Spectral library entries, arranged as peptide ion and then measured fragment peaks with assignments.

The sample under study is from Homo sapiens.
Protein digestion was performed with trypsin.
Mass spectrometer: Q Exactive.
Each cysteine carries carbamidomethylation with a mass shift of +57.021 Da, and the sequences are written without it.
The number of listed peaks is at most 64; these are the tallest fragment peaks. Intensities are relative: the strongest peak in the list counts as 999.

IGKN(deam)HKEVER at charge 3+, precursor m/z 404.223
140.067 : 27
143.117 : 63 "a2"
149.022 : 118
157.082 : 84
160.945 : 28
167.054 : 87
168.053 : 20
169.051 : 18
171.113 : 19 "b2"
171.137 : 999
174.992 : 54
175.117 : 171 "y1"
186.123 : 45
213.145 : 558
223.062 : 377
224.062 : 47
225.041 : 310
225.097 : 50
226.041 : 170
226.153 : 41
227.019 : 32
227.039 : 212
231.960 : 52
232.955 : 157
239.094 : 252
241.090 : 302
289.042 : 113
295.099 : 87
296.101 : 141
297.102 : 465
299.057 : 890
301.148 : 31 "int(GKN(deam))"
315.110 : 79
325.945 : 92
327.075 : 419
386.960 : 55
387.007 : 142
399.893 : 38
414.230 : 37 "b4"
448.218 : 34 "y7-NH3++"
456.728 : 63 "y7++"
457.229 : 85
511.763 : 30 "y8-H2O++"
532.271 : 371 "y4"
539.525 : 28
549.283 : 166 "y9++"
560.757 : 31
587.816 : 30
640.240 : 30
644.334 : 56
660.365 : 227 "y5"
666.416 : 28
666.531 : 30
695.346 : 30
797.422 : 740 "y6"
912.454 : 150 "y7"
1079.553 : 636 "y9-H2O"
Reliability: very strong